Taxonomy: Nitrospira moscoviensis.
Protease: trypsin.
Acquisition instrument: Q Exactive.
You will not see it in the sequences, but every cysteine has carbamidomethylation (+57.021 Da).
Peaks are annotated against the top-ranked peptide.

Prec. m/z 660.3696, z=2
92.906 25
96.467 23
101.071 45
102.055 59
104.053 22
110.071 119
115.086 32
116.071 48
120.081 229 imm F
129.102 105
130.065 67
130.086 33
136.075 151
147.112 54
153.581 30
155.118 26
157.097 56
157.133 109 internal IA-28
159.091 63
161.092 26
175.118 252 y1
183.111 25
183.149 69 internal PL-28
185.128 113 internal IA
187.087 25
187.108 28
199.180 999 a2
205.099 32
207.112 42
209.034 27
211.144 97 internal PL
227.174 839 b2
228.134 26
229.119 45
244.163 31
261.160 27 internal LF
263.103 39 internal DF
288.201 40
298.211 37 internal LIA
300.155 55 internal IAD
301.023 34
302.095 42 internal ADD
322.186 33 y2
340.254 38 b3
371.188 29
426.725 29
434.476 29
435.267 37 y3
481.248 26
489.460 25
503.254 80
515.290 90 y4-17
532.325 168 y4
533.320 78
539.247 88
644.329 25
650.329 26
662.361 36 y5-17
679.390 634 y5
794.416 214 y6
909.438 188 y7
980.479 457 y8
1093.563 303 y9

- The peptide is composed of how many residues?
  Number of residues: 11.

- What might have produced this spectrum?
  ILIADDFPLFR
How sure: 99%

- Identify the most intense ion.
  You are looking at a2 at m/z 199.180, which corresponds to the first 2 residues (IL), charge 1+, minus CO.

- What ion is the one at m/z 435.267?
  It is y3 at m/z 435.267: the last 3 residues (LFR), charge 1+.

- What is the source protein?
  Response regulator, LuxR family (NITMOv2_3972, A0A0K2GHE4), residues 4 to 14.